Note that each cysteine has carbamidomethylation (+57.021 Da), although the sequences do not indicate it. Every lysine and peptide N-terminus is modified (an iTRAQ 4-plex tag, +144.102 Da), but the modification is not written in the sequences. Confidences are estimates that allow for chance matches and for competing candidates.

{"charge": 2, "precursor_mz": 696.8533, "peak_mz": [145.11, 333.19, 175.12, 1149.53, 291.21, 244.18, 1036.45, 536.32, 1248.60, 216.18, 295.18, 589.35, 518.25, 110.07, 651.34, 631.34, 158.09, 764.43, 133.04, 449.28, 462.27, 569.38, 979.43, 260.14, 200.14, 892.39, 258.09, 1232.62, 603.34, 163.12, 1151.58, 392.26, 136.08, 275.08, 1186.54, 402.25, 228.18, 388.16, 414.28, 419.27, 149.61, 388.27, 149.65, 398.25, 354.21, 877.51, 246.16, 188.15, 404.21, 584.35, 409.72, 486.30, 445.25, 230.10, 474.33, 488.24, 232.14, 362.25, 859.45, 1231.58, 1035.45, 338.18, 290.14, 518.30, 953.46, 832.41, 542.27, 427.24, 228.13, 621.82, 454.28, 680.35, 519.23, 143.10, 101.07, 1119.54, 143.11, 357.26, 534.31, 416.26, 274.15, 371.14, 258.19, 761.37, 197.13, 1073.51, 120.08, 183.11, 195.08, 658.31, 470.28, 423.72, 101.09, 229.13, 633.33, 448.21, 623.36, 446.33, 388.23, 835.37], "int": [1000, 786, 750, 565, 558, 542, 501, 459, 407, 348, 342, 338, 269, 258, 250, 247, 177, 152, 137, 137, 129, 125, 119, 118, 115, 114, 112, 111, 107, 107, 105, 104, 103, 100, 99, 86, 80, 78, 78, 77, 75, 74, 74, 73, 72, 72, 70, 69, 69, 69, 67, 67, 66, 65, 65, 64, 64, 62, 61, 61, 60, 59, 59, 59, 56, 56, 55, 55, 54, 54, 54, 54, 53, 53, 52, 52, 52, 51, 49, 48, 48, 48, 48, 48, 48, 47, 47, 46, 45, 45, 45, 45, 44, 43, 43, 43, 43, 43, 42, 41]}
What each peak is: 145.11 (whole tag); 333.19 (y3); 175.12 (y1); 1149.53 (y11); 244.18 (b1); 1036.45 (y10); 216.18 (a1); 158.09 (y1-NH3); 133.04 (Imm-C(cam)); 979.43 (y9); 892.39 (y8); 388.16 (int(CNL)); 414.28 (b3); 246.16 (y2); 832.41 (b7); 357.26 (b2); 658.31 (y6-NH3); 229.13 (y2-NH3); 448.21 (y4); 835.37 (y7)
Sequence: VIGSGCNLDSAR (99%)
Formula: C53[13C]3H97N18[15N]O20S
Calculated monoisotopic mass: 1391.6949 Da
Precursor error: -2.0 ppm
Bonds covered: 10 of 11
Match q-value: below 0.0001
Neutral mass: 1391.692 Da
Residues whose order the peaks leave open: C6-N7

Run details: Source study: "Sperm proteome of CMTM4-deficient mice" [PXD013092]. The sample was prepared from Mus musculus. Experimental condition: material: sperm; itraq mix: Cmtm4 knockout and wild type. Protease for the digest: trypsin. The instrument used was Q Exactive.